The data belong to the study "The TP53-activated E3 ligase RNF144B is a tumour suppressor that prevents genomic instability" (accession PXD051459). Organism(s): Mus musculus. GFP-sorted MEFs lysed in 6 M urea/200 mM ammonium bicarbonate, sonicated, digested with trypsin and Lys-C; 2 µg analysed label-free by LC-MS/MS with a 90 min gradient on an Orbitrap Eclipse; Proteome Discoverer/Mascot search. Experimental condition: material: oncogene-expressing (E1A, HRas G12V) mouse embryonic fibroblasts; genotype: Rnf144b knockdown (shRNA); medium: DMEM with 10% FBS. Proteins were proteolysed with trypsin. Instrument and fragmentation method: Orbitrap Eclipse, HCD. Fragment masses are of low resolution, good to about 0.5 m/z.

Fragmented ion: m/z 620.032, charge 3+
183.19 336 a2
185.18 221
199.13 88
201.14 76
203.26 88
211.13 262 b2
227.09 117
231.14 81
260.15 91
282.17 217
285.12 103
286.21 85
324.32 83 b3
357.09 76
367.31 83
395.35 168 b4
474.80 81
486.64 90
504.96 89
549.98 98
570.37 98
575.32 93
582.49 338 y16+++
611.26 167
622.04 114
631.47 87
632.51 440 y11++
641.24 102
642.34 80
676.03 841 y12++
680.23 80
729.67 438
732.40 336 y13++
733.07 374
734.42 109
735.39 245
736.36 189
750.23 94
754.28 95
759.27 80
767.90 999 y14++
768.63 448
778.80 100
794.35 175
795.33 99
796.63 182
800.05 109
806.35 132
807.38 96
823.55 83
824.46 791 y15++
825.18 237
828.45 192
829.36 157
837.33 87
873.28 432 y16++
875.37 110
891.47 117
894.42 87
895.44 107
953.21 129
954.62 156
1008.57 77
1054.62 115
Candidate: LPLAISPVARPQGHVFR (very strong)
Modified residues: none
Theoretical neutral mass: 1857.0737 Da
Bond coverage: 6 of 16
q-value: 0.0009
Taxon: Mus musculus
Observed mass: 1857.074 Da